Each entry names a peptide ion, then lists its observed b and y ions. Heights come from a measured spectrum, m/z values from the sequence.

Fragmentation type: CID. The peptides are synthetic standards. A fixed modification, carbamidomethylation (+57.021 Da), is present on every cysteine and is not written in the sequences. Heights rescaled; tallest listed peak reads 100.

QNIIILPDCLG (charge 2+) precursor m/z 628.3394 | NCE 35
• 189.123=1 [y2]
• 243.109=1 [b2]
• 349.154=1 [y3]
• 356.193=2 [b3]
• 464.181=1 [y4]
• 469.277=7 [b4]
• 561.234=89 [y5]
• 582.361=77 [b5]
• 674.318=100 [y6]
• 695.445=72 [b6]
• 787.402=8 [y7]
• 792.498=1 [b7]
• 900.486=2 [y8]
• 907.525=2 [b8]
• 1013.570=1 [y9]
• 1067.555=3 [b9]
• 1180.639=1 [b10]

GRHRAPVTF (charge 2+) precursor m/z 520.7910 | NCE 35
• 166.086=13 [y1]
• 214.130=28 [b2]
• 254.149=11 [b4(2+)]
• 267.134=57 [y2]
• 289.667=5 [b5(2+)]
• 338.194=3 [b6(2+)]
• 351.189=12 [b3]
• 366.202=5 [y3]
• 387.728=29 [b7(2+)]
• 414.230=14 [y7(2+)]
• 438.252=76 [b8(2+)]
• 463.255=35 [y4]
• 492.280=9 [y8(2+)]
• 507.290=31 [b4]
• 534.292=18 [y5]
• 578.327=15 [b5]
• 675.380=1 [b6]
• 690.393=23 [y6]
• 774.448=2 [b7]
• 827.452=100 [y7]
• 875.496=3 [b8]

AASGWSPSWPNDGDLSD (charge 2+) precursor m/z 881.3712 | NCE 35
• 287.135=1 [b4]
• 334.161=1 [y3]
• 449.188=1 [y4]
• 473.214=12 [b5]
• 506.209=1 [y5]
• 560.246=12 [b6]
• 621.236=4 [y6]
• 657.299=1 [b7]
• 735.279=2 [y7]
• 744.331=8 [b8]
• 832.332=100 [y8]
• 930.410=72 [b9]
• 1018.411=8 [y9]
• 1027.463=1 [b10]
• 1105.443=1 [y10]
• 1141.506=2 [b11]
• 1202.496=27 [y11]
• 1256.533=1 [b12]
• 1289.528=23 [y12]
• 1313.555=1 [b13]
• 1428.582=2 [b14]
• 1475.607=1 [y13]
• 1532.629=1 [y14]
• 1541.666=4 [b15]
• 1619.661=1 [y15]
• 1628.698=1 [b16]

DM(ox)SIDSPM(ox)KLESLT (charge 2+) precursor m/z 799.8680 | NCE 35
• 233.150=1 [y2]
• 263.070=1 [b2]
• 320.182=1 [y3]
• 350.102=1 [b3]
• 449.224=2 [y4]
• 463.186=2 [b4]
• 511.265=1 [y9(2+)]
• 519.218=1 [b9(2+)]
• 562.308=2 [y5]
• 575.760=5 [b10(2+)]
• 578.213=4 [b5]
• 625.321=1 [y11(2+)]
• 640.281=10 [b11(2+)]
• 665.245=6 [b6]
• 683.797=22 [b12(2+)]
• 690.403=3 [y6]
• 740.339=100 [b13(2+)]
• 742.355=7 [y13(2+)]
• 762.297=2 [b7]
• 837.439=1 [y7]
• 909.333=1 [b8]
• 934.491=4 [y8]
• 1021.523=7 [y9]
• 1037.428=2 [b9]
• 1136.550=5 [y10]
• 1150.512=8 [b10]
• 1249.634=1 [y11]
• 1279.554=19 [b11]
• 1336.667=2 [y12]
• 1366.587=5 [b12]
• 1479.671=1 [b13]

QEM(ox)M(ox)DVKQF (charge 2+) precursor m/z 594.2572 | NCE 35
• 166.086=1 [y1]
• 258.108=5 [b2]
• 294.145=31 [y2]
• 405.144=22 [b3]
• 422.240=100 [y3]
• 447.688=13 [b7(2+)]
• 465.707=11 [y7(2+)]
• 511.718=31 [b8(2+)]
• 521.308=43 [y4]
• 530.228=3 [y8(2+)]
• 552.179=3 [b4]
• 636.335=7 [y5]
• 667.206=16 [b5]
• 766.275=42 [b6]
• 783.371=8 [y6]
• 894.370=39 [b7]
• 930.406=9 [y7]
• 1022.428=1 [b8]
• 1059.448=1 [y8]

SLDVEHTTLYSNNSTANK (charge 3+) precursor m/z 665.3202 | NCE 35
• 201.123=9 [b2]
• 261.156=10 [y2]
• 316.150=12 [b3]
• 332.193=11 [y3]
• 341.164=1 [b6(2+)]
• 374.683=4 [y7(2+)]
• 391.688=2 [b7(2+)]
• 415.219=8 [b4]
• 418.199=31 [y8(2+)]
• 433.241=24 [y4]
• 442.211=4 [b8(2+)]
• 498.753=26 [b9(2+)]
• 499.731=83 [y9(2+)]
• 520.273=39 [y5]
• 544.261=8 [b5]
• 556.273=12 [y10(2+)]
• 580.285=54 [b10(2+)]
• 623.801=32 [b11(2+)]
• 634.315=38 [y6]
• 657.320=9 [y12(2+)]
• 680.823=12 [b12(2+)]
• 681.320=12 [b6]
• 725.850=3 [y13(2+)]
• 737.844=52 [b13(2+)]
• 748.358=46 [y7]
• 781.360=35 [b14(2+)]
• 782.368=12 [b7]
• 790.371=18 [y14(2+)]
• 831.884=10 [b15(2+)]
• 835.390=100 [y8]
• 839.905=26 [y15(2+)]
• 883.416=19 [b8]
• 953.961=2 [y17(2+)]
• 996.500=68 [b9]
• 998.454=50 [y9]
• 1111.538=6 [y10]
• 1159.563=28 [b10]
• 1212.585=1 [y11]
• 1246.595=3 [b11]
• 1313.633=1 [y12]
• 1360.638=1 [b12]
• 1561.713=1 [b14]

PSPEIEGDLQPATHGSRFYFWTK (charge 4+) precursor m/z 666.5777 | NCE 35
• 248.160=1 [y2]
• 282.145=1 [b3]
• 291.158=1 [y4(2+)]
• 397.870=1 [y9(3+)]
• 411.187=2 [b4]
• 434.240=1 [y3]
• 443.556=1 [y10(3+)]
• 446.224=1 [y6(2+)]
• 477.239=1 [y11(3+)]
• 524.271=5 [b5]
• 524.274=5 [y7(2+)]
• 575.955=1 [y14(3+)]
• 581.308=1 [y4]
• 591.624=1 [b17(3+)]
• 596.301=2 [y9(2+)]
• 651.992=1 [y16(3+)]
• 653.314=4 [b6]
• 670.999=1 [y17(3+)]
• 710.336=1 [b7]
• 714.013=3 [y18(3+)]
• 715.354=3 [y11(2+)]
• 744.372=1 [y5]
• 750.873=1 [y12(2+)]
• 751.708=7 [y19(3+)]
• 765.365=1 [b15(2+)]
• 794.722=1 [y20(3+)]
• 799.399=100 [y13(2+)]
• 806.050=1 [b21(3+)]
• 825.362=12 [b8]
• 839.733=1 [b22(3+)]
• 856.084=7 [y22(3+)]
• 863.428=8 [y14(2+)]
• 886.932=1 [b17(2+)]
• 891.440=1 [y6]
• 919.970=3 [y15(2+)]
• 938.447=3 [b9]
• 960.466=1 [b18(2+)]
• 977.484=1 [y16(2+)]
• 1005.995=4 [y17(2+)]
• 1041.998=1 [b19(2+)]
• 1047.541=1 [y7]
• 1066.505=3 [b10]
• 1070.516=2 [y18(2+)]
• 1115.532=1 [b20(2+)]
• 1127.058=2 [y19(2+)]
• 1134.573=1 [y8]
• 1191.579=1 [y20(2+)]
• 1191.595=1 [y9]
• 1208.572=1 [b21(2+)]
• 1234.595=1 [b12]
• 1283.622=1 [y22(2+)]
• 1335.643=1 [b13]

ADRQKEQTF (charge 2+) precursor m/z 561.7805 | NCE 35
• 166.086=5 [y1]
• 187.071=1 [b2]
• 236.119=1 [b4(2+)]
• 267.134=9 [y2]
• 300.167=1 [b5(2+)]
• 343.172=4 [b3]
• 364.688=1 [b6(2+)]
• 395.193=7 [y3]
• 428.717=7 [b7(2+)]
• 468.749=32 [y7(2+)]
• 471.231=100 [b4]
• 524.235=2 [y4]
• 526.262=2 [y8(2+)]
• 599.326=13 [b5]
• 652.330=2 [y5]
• 728.369=9 [b6]
• 780.389=1 [y6]
• 856.427=11 [b7]
• 957.475=1 [b8]

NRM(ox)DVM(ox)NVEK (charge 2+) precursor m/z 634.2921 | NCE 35
• 271.151=12 [b2]
• 276.155=29 [y2]
• 368.189=1 [y6(2+)]
• 375.224=15 [y3]
• 390.162=11 [b6(2+)]
• 418.187=11 [b3]
• 425.702=3 [y7(2+)]
• 447.184=22 [b7(2+)]
• 489.267=35 [y4]
• 496.718=24 [b8(2+)]
• 499.220=18 [y8(2+)]
• 533.214=100 [b4]
• 577.271=29 [y9(2+)]
• 632.282=1 [b5]
• 636.302=1 [y5]
• 735.371=81 [y6]
• 779.317=30 [b6]
• 850.398=9 [y7]
• 893.360=24 [b7]
• 992.429=61 [b8]
• 997.433=10 [y8]
• 1121.471=68 [b9]

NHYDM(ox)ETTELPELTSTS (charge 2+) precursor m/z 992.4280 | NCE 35
• 294.130=1 [y3]
• 395.177=1 [y4]
• 415.172=1 [b3]
• 508.261=1 [y5]
• 530.199=1 [b4]
• 569.211=1 [b9(2+)]
• 625.753=1 [b10(2+)]
• 637.304=1 [y6]
• 674.280=1 [b11(2+)]
• 677.235=1 [b5]
• 734.357=60 [y7]
• 738.801=2 [b12(2+)]
• 795.343=6 [b13(2+)]
• 806.277=3 [b6]
• 845.867=20 [b14(2+)]
• 847.441=22 [y8]
• 889.383=4 [b15(2+)]
• 907.325=4 [b7]
• 935.407=1 [y16(2+)]
• 939.907=6 [b16(2+)]
• 976.483=3 [y9]
• 1008.373=2 [b8]
• 1077.531=3 [y10]
• 1137.415=26 [b9]
• 1178.579=1 [y11]
• 1250.499=100 [b10]
• 1307.621=1 [y12]
• 1347.552=1 [b11]
• 1454.657=1 [y13]
• 1476.595=6 [b12]
• 1569.684=1 [y14]
• 1589.679=10 [b13]
• 1690.726=2 [b14]
• 1732.747=1 [y15]
• 1777.759=1 [b15]

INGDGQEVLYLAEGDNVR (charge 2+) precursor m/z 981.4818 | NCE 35
• 274.187=1 [y2]
• 388.230=13 [y3]
• 400.183=3 [b4]
• 457.204=4 [b5]
• 503.257=5 [y4]
• 560.279=31 [y5]
• 575.299=3 [y10(2+)]
• 585.263=5 [b6]
• 624.833=4 [y11(2+)]
• 689.321=53 [y6]
• 689.354=53 [y12(2+)]
• 714.305=9 [b7]
• 753.383=5 [y13(2+)]
• 760.358=100 [y7]
• 813.374=20 [b8]
• 839.408=9 [y15(2+)]
• 867.918=25 [y16(2+)]
• 873.442=85 [y8]
• 924.940=15 [y17(2+)]
• 926.458=33 [b9]
• 1036.506=92 [y9]
• 1089.521=23 [b10]
• 1149.590=73 [y10]
• 1202.605=21 [b11]
• 1248.658=30 [y11]
• 1273.642=17 [b12]
• 1377.701=16 [y12]
• 1402.685=16 [b13]
• 1459.706=3 [b14]
• 1505.759=2 [y13]
• 1562.781=11 [y14]
• 1574.733=3 [b15]
• 1677.808=2 [y15]
• 1688.776=1 [b16]
• 1734.829=1 [y16]
• 1787.845=5 [b17]

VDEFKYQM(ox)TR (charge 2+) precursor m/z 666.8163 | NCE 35
• 215.103=9 [b2]
• 276.167=11 [y2]
• 310.158=1 [b5(2+)]
• 344.145=17 [b3]
• 357.666=1 [y5(2+)]
• 421.713=12 [y6(2+)]
• 423.202=9 [y3]
• 491.214=15 [b4]
• 495.247=47 [y7(2+)]
• 529.237=1 [b8(2+)]
• 551.261=100 [y4]
• 559.769=42 [y8(2+)]
• 579.760=1 [b9(2+)]
• 617.282=29 [y9(2+)]
• 619.309=7 [b5]
• 714.324=99 [y5]
• 782.372=14 [b6]
• 842.419=34 [y6]
• 910.430=5 [b7]
• 989.487=15 [y7]
• 1057.466=2 [b8]
• 1118.530=4 [y8]
• 1158.514=2 [b9]
• 1233.557=1 [y9]

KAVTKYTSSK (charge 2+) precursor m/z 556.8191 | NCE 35
• 200.139=4 [b2]
• 234.145=3 [y2]
• 293.148=1 [y5(2+)]
• 299.208=7 [b3]
• 321.177=6 [y3]
• 346.211=1 [b6(2+)]
• 357.195=2 [y6(2+)]
• 400.255=7 [b4]
• 407.719=7 [y7(2+)]
• 422.225=11 [y4]
• 440.250=3 [b8(2+)]
• 457.253=21 [y8(2+)]
• 483.766=17 [b9(2+)]
• 492.772=100 [y9(2+)]
• 528.350=23 [b5]
• 585.288=26 [y5]
• 691.414=4 [b6]
• 713.383=16 [y6]
• 792.461=6 [b7]
• 814.430=41 [y7]
• 879.493=6 [b8]
• 913.499=43 [y8]
• 966.525=18 [b9]
• 984.536=48 [y9]

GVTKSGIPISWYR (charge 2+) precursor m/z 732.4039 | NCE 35
• 258.145=2 [b3]
• 322.192=1 [b7(2+)]
• 338.182=2 [y2]
• 386.240=7 [b4]
• 411.219=1 [y6(2+)]
• 467.761=1 [y7(2+)]
• 473.272=7 [b5]
• 496.272=1 [y8(2+)]
• 524.262=3 [y3]
• 530.293=2 [b6]
• 603.835=14 [y10(2+)]
• 611.294=6 [y4]
• 643.377=33 [b7]
• 645.348=3 [b12(2+)]
• 654.359=22 [y11(2+)]
• 703.893=2 [y12(2+)]
• 724.378=3 [y5]
• 740.430=1 [b8]
• 821.430=100 [y6]
• 853.514=3 [b9]
• 934.515=7 [y7]
• 940.546=2 [b10]
• 991.536=28 [y8]
• 1078.568=54 [y9]
• 1126.625=3 [b11]
• 1206.663=2 [y10]
• 1289.689=2 [b12]
• 1307.711=1 [y11]
• 1406.779=1 [y12]